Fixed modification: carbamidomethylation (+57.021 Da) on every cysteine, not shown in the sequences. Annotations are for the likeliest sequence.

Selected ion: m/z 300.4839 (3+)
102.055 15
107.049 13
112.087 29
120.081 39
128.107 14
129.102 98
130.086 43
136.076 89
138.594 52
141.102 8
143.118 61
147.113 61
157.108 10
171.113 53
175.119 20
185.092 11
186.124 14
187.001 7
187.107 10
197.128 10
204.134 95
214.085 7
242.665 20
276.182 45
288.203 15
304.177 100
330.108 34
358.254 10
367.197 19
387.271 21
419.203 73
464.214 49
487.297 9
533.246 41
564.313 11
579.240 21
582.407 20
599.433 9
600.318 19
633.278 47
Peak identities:
* 147.11 = y1 +K
* 204.13 = y2 +G
* 367.20 = y3 +Y
* 304.18 = b2 +RF
* 419.20 = b3 +D
* 533.25 = b4 +N
* 129.10 = y1-H2O
* 130.09 = y1-NH3
* 186.12 = y2-H2O
* 187.11 = y2-NH3
* 464.21 = y4-NH3
* 579.24 = y5-NH3
* 276.18 = a2
* 112.09 = R-NH3 immonium
* 120.08 = F immonium
* 136.08 = Y immonium
Sequences that fit:
#1 RFDNYGK (0.98)
Mods: none; Calculated monoisotopic mass: 898.4297 Da

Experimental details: The material is from Nicotiana benthamiana. Experimental condition: material: leaf nuclear fractions and isolated Cajal bodies; extract: fluorescence-activated sorted nuclei and particles, crosslink reversed; method: label-free, Orbitrap Exploris 480, top20 HCD; pooled peak list. The digestion used trypsin. Multiply charged fragments may be listed at their singly charged m/z, since the data were charge-deconvoluted.